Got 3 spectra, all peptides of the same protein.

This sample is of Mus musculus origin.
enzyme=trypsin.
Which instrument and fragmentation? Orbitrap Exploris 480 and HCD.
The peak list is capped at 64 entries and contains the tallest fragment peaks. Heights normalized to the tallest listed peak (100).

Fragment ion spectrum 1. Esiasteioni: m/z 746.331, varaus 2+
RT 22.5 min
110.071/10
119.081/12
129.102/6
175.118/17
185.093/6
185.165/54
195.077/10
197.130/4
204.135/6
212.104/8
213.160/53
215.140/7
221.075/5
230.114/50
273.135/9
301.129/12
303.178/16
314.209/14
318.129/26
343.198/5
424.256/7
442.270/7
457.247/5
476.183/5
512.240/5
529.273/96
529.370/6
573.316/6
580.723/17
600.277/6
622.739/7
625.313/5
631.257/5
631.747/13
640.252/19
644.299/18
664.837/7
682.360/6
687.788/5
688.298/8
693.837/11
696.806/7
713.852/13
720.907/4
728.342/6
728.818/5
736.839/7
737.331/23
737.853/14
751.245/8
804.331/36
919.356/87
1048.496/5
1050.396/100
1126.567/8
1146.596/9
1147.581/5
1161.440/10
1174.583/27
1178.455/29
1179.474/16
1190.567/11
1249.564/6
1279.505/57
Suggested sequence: VLTQMDC(+57.02)DPEQR
Posterior probability: 99%
Identified fragments:
mz,ion
1050.396,y8
529.273,y4
919.356,y7
1279.505,y10
185.165,a2
213.160,b2
230.114,TQ internal
804.331,y6
1178.455,y9
737.331,precursor-H2O 2+
640.252,y10 2+
644.299,y5
175.118,y1
580.723,y9-H2O 2+
303.178,y2
314.209,b3
631.747,y10-NH3 2+
1161.440,y9-NH3
212.104,TQ-H2O internal
696.806,y11 2+
424.256,b4-H2O
442.270,b4
215.140,LT internal
512.240,y4-NH3
631.257,y10-H2O 2+
687.788,y11-H2O 2+
343.198,LTQ internal
476.183,TQMD internal
197.130,LT-H2O internal

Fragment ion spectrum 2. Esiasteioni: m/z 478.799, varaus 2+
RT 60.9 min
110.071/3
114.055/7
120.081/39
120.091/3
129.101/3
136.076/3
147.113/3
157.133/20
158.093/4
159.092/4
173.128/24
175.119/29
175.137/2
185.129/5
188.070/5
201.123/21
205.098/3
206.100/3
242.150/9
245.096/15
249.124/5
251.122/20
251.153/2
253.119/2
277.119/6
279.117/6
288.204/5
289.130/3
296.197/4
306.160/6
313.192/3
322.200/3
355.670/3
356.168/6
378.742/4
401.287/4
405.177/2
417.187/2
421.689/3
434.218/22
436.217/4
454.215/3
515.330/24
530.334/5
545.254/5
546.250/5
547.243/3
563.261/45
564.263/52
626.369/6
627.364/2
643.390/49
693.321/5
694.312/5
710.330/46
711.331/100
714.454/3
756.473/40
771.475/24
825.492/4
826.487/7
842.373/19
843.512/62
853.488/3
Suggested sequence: ISIQNLIR
Posterior probability: 99%
Identified fragments:
mz,ion
843.512,y7
643.390,y5
756.473,y6
175.119,y1
173.128,a2
515.330,y4
201.123,b2
826.487,y7-NH3
626.369,y5-NH3
288.204,y2
825.492,y7-H2O
158.093,y1-NH3
296.197,b3-H2O
378.742,y6 2+
401.287,y3
322.200,y5 2+

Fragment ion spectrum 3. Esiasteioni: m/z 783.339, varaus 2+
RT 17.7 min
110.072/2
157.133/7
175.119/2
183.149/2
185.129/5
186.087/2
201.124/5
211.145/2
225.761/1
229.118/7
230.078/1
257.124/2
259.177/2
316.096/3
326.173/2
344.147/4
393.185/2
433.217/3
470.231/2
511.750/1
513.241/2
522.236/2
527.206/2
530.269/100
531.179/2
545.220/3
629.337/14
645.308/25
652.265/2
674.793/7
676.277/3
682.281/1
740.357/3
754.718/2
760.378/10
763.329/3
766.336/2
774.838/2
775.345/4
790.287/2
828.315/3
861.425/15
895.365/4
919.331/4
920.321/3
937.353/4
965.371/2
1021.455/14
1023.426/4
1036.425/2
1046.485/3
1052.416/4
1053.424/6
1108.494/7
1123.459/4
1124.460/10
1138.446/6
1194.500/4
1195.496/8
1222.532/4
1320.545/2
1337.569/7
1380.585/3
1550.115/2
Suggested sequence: VEDNSC(+57.02)TMVPGGGSR
Posterior probability: 99%
Identified fragments:
mz,ion
530.269,y6
861.425,y9
629.337,y7
1021.455,y10
760.378,y8
1108.494,y11
229.118,b2
1337.569,y13
201.124,a2
344.147,b3
919.331,b8-H2O
1222.532,y12
433.217,y5
545.220,b5
920.321,b8-NH3
513.241,y6-NH3
175.119,y1
1320.545,y13-NH3
527.206,b5-H2O
230.078,DN internal
Likely interfering peptide: ALGQAASDSSGPEDMK (2+), giving b2 185.129, y7 763.329, y10 1052.416, y11 1123.459, y12 1194.500

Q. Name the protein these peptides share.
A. Dystonin (Dst, Q91ZU6).